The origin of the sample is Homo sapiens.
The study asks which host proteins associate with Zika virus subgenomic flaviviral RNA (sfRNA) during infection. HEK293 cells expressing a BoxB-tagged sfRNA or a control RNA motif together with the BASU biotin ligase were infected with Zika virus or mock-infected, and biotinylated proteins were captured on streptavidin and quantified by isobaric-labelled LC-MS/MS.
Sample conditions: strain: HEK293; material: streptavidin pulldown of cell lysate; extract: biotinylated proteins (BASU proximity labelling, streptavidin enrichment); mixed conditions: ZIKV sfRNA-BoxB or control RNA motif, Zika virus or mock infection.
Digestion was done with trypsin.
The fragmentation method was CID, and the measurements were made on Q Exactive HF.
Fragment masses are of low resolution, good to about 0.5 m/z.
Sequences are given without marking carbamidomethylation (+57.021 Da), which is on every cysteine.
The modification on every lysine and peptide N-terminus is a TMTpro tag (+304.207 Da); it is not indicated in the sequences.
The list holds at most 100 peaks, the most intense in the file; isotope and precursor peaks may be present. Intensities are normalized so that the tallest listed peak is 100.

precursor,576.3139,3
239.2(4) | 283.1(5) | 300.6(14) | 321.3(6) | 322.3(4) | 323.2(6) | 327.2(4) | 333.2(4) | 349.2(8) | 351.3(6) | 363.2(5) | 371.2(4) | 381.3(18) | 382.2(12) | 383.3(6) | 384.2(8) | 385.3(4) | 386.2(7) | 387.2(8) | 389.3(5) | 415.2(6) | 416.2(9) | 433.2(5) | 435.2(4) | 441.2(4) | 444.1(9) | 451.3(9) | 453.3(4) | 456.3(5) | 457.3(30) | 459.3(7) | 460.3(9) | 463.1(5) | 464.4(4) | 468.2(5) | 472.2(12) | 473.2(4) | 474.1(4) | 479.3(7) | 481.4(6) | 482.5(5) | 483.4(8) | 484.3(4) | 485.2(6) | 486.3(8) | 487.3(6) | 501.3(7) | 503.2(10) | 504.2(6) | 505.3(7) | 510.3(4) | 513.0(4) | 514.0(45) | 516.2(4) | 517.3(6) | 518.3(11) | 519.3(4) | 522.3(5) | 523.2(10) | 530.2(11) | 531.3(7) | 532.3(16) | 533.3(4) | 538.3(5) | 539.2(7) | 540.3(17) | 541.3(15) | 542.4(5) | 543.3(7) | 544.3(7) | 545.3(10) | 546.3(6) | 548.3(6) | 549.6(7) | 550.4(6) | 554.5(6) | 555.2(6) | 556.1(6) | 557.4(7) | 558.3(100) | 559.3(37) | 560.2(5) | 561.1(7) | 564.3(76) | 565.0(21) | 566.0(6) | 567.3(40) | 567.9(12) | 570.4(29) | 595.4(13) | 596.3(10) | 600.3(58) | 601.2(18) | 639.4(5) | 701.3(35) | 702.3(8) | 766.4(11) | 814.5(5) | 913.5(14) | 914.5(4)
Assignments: 300.6 y5²⁺, 457.3 b5²⁺, 472.2 y8-H2O²⁺, 503.2 y4, 514.0 b6²⁺, 532.3 b2, 533.3 b2 M+1, 564.3 b7²⁺, 570.4 p-H2O³⁺, 600.3 y5, 601.2 y5 M+1, 701.3 y6, 702.3 y6 M+1, 766.4 b4, 814.5 y7, 913.5 b5, 914.5 b5 M+1
Likeliest peptide: NLSFFLTPPCAR
Match confidence: 0.99
Formula: C73[13C]7H124N18[15N]2O20S
Monoisotopic mass: 1725.9197 Da
Matched intensity: 35%
From protein: Signal transducer and activator of transcription 1-alpha/beta (STAT1, P42224)
Organism: Homo sapiens
Precursor neutral mass: 1725.920 Da